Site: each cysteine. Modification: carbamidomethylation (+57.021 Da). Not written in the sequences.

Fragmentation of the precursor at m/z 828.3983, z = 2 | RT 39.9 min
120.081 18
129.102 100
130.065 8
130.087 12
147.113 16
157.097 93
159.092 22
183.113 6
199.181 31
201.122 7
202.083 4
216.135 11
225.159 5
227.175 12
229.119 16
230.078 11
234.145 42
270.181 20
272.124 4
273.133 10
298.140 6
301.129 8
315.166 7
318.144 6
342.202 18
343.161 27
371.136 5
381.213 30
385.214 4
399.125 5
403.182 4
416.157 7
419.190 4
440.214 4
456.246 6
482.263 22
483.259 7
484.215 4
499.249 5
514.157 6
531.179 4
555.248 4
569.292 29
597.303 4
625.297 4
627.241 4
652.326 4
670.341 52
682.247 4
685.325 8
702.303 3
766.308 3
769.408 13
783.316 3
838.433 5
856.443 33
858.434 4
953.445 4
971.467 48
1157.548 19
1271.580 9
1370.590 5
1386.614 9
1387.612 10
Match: (carb)-LLDNWDSVTSTFSK [90%]
Modifications: carbamylation on the N-terminus
Monoisotopic mass: 1654.7839 Da
Error: -1.1 ppm
Explained intensity: 80%
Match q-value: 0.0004
Protein: Apolipoprotein A-I (APOA1, P02647)
Protein positions: 70-83
Taxon: Homo sapiens
Neutral mass: 1654.782 Da
Residues whose order the peaks leave open: none
Fragment annotation: 129.102 -> a1, 157.097 -> b1, 670.341 -> y6, 971.467 -> y9, 234.145 -> y2, 856.443 -> y8, 381.213 -> y3, 569.292 -> y5, 343.161 -> internal-LDN, 482.263 -> y4, 159.092 -> immonium W, 270.181 -> b2, 1157.548 -> y10, 120.081 -> immonium F, 229.119 -> internal-LD, 147.113 -> y1, 769.408 -> y7, 130.087 -> y1-NH3, 230.078 -> internal-DN, 216.135 -> y2-H2O, 273.133 -> internal-NW-CO, 1387.612 -> y12 isotope, 1271.580 -> y11, 1386.614 -> y12, 301.129 -> internal-NW, 685.325 -> b5, 201.122 -> internal-VT, 416.157 -> internal-DNW, 183.113 -> internal-VT-H2O, 838.433 -> y8-H2O, 499.249 -> b4, 531.179 -> internal-DNWD, 202.083 -> internal-DN-CO, 652.326 -> y6-H2O, 403.182 -> internal-DSVT

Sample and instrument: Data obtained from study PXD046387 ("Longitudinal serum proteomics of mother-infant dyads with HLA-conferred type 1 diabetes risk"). The biological source of the sample is Homo sapiens. Sample details: material: serum; clinical group: HLA-conferred type 1 diabetes risk; time: time of delivery. The proteins were cleaved with trypsin. Acquisition: HCD on Q Exactive HF.